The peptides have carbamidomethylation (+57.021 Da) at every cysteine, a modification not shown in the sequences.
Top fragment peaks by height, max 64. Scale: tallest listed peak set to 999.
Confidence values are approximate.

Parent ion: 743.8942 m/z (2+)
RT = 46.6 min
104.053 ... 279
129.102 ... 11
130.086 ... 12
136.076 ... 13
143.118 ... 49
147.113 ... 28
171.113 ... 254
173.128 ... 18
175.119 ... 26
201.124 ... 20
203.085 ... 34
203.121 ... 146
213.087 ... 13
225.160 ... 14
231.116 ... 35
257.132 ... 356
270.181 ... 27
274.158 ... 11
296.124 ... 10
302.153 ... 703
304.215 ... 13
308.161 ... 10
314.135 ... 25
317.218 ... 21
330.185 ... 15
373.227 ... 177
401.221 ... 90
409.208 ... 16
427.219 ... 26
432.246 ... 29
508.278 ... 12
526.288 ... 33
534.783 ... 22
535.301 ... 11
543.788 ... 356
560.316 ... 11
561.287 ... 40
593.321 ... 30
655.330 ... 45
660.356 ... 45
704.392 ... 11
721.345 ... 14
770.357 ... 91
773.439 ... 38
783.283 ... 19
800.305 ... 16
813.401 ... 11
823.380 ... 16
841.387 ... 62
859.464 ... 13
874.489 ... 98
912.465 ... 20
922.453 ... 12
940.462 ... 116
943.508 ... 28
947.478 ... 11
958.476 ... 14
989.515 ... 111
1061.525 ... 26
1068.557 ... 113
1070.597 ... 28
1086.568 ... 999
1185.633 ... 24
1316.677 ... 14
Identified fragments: immonium M (104.053), y1-H2O (129.102), y1-NH3 (130.086), a2 (143.118), y1 (147.113), b2 (171.113), internal AM (203.085), internal MV-CO (203.121), internal PN[+0.9840] (213.087), internal MV (231.116), a3 (274.158), internal PN[+0.9840]T-H2O (296.124), b3 (302.153), internal PN[+0.9840]T (314.135), y3 (317.218), a4 (373.227), b4 (401.221), internal PN[+0.9840]TI (427.219), y4 (432.246), internal PN[+0.9840]TIV (526.288), y10-H2O++ (534.783), y10++ (543.788), y5 (561.287), y11++ (593.321), internal PN[+0.9840]TIVE (655.330), y6 (660.356), y7 (773.439), y8 (874.489), y9 (989.515), y10-H2O (1068.557), y10 (1086.568), y11 (1185.633), y12 (1316.677)
Putative IDs:
1. VAMVPN[+0.9840]TIVEDAVK - confident, 99%
Mods: deamidation on N6
Monoisotopic mass: 1485.7749 Da
Error: -0.7 ppm
Bond coverage: 11 of 13
Order taken from the database: V1-A2, A12-V13

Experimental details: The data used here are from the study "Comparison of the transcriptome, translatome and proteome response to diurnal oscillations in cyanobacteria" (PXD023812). Taxon: Synechocystis sp. PCC 6803 substr. GT-I. Recorded for this sample: strain: PCC 6803 substrain GT-I; material: cells; medium: BG-11; setting: turbidostat photobioreactor, artificial day-night light regime, 7% CO2. enzyme=trypsin. Measured on Q Exactive HF (HCD).